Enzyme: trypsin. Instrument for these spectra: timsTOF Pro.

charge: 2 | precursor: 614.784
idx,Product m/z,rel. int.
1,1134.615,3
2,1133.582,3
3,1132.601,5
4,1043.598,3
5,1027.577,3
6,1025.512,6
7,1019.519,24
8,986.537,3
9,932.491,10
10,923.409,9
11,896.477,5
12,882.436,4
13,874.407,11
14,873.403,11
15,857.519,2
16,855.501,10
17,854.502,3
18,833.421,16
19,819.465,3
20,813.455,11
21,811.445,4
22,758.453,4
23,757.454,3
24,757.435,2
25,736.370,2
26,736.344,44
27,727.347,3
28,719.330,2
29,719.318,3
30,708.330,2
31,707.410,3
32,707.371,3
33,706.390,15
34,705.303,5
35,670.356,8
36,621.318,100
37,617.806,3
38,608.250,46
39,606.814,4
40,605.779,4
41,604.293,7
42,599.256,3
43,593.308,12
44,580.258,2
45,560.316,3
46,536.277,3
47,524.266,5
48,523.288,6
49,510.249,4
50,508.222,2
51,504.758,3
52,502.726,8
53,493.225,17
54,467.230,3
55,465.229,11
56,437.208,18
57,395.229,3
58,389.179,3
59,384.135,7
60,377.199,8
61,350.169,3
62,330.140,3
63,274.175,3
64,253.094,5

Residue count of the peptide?
It contains 10 residues.

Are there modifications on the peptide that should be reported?
Yes, report cyclisation to pyroglutamate on the N-terminus.

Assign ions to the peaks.
- 377.199: y3 +AMR
- 524.266: y4 +F
- 621.318: y5 +P
- 736.344: y6 +D
- 873.403: y7 +H
- 437.208: y7++
- 502.726: y8++ +M
- 493.225: b4
- 608.250: b5 +D
- 705.303: b6 +P
- 923.409: b8 +FA
- 604.293: y5-NH3
- 719.318: y6-NH3
- 465.229: a4
- 580.258: a5
- 605.779: precursor-H2O++
- 253.094: internal HD
- 384.135: internal MHD
- 874.407: y7 iso1

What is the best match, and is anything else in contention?
[-17.0265]-QIMHDPFAMR (99%)
Probably co-isolated: HNIVELIETEKEYVK (3+, m/z 615.33): b5 593.308, b6 706.390, y7 896.477, y8 1025.512